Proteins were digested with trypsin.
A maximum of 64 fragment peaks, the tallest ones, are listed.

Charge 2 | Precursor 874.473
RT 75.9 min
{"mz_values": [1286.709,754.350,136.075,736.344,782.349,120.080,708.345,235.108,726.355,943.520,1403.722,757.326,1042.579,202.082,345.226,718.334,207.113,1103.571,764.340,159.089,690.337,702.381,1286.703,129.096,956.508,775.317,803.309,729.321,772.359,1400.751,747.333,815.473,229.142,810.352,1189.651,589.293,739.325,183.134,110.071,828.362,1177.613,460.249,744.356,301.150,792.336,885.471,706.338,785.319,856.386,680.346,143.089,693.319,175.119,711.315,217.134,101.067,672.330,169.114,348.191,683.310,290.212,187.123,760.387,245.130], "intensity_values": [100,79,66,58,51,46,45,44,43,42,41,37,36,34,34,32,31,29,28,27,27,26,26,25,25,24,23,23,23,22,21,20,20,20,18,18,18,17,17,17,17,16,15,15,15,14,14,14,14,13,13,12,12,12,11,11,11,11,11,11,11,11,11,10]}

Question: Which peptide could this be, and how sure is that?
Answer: AYLNPFVQIIEN(+0.98)GLR, 0.99

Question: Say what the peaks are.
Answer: {"1286.709": "y11+", "136.075": "immonium Y", "120.080": "immonium F", "235.108": "b2+", "943.520": "y8+", "1403.722": "b12+", "1042.579": "y9+", "345.226": "y3+", "207.113": "a2+", "702.381": "y6+", "1400.751": "y12+", "1189.651": "y10+", "589.293": "y5+", "460.249": "y4+", "175.119": "y1+", "348.191": "b3+"}

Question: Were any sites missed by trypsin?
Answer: No site was missed.

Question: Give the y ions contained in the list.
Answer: y1, y3, y4, y5, y6, y8, y9, y10, y11 and y12.

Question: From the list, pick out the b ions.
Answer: b2, b3 and b12.